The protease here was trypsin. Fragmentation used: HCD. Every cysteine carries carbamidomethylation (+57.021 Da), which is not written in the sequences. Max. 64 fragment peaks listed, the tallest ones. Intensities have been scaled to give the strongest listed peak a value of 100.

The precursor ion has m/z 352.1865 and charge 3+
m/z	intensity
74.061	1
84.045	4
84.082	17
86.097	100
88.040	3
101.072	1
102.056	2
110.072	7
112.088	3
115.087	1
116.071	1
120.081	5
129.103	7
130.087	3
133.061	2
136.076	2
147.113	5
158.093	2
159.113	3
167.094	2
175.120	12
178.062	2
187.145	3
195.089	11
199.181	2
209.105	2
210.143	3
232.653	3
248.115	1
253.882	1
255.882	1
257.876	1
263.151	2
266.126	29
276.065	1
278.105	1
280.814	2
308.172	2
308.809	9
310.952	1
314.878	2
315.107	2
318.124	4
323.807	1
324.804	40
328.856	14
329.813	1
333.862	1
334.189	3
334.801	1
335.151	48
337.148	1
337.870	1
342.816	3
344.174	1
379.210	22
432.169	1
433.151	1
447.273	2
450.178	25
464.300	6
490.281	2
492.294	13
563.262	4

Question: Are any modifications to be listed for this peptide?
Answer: None.

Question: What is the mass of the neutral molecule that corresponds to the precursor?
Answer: Computed: 1053.538 Da. Method: (m/z − 1.00728) × 3.

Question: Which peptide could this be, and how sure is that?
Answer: GHALLIDCR
Posterior probability: 0.99
Alternative assignments: none

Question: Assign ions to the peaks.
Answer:
86.097: imm. L/I
88.040: imm. D
110.072: imm. H
112.088: imm. R-NH3
158.093: y1-NH3
167.094: a2
175.120: y1
195.089: b2
209.105: HA internal
248.115: b3-H2O
266.126: b3
276.065: DC internal
318.124: y2-NH3
335.151: y2
379.210: b4
432.169: y3-H2O
433.151: y3-NH3
450.178: y3
464.300: a5
492.294: b5
563.262: y4

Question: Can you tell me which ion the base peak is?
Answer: The ion at m/z 86.097 is imm. L/I, corresponding to the immonium ion of leucine or isoleucine.

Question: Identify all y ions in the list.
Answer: y1, y2, y3 and y4.

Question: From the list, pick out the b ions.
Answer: b2, b3, b4 and b5.

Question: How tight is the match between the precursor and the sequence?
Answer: Using the theoretical m/z of 352.1869, one obtains an error of -1.2 ppm.